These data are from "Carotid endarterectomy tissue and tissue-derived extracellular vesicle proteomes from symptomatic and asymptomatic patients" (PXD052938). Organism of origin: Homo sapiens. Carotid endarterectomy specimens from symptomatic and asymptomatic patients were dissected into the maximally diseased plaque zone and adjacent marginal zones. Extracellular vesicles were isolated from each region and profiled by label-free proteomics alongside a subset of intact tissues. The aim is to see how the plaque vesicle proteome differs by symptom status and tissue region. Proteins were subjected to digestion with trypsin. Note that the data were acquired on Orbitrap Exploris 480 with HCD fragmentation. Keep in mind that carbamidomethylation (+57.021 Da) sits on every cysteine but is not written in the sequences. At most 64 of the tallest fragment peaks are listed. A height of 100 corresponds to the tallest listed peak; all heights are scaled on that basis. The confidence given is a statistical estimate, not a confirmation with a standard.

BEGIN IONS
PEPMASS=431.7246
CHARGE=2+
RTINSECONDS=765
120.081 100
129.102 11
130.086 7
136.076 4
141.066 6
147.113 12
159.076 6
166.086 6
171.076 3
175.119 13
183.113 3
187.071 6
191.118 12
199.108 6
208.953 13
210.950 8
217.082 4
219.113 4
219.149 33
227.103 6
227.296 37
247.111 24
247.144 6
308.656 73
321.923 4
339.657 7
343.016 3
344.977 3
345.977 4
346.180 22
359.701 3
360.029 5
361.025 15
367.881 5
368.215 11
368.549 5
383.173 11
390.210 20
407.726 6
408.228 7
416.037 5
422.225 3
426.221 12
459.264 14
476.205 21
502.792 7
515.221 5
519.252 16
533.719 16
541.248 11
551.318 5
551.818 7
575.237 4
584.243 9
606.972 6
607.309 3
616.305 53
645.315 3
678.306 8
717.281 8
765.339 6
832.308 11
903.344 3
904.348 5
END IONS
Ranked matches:
1) FVPEAGSR | 95%
Modified residues: none
Bonds covered: 4 of 7
Precursor neutral mass: 861.435 Da
Peptide ends: one end was not made by the enzyme
Order not fixed by the main ion series: F1-V2, A5-S7
Ions assigned:
- 120.081: imm. F
- 308.656: y6^2
- 616.305: y6
- 219.149: a2
- 390.210: y4
- 519.252: y5
- 175.119: y1
- 227.103: internal PE
- 199.108: internal PE-28
- 247.144: b2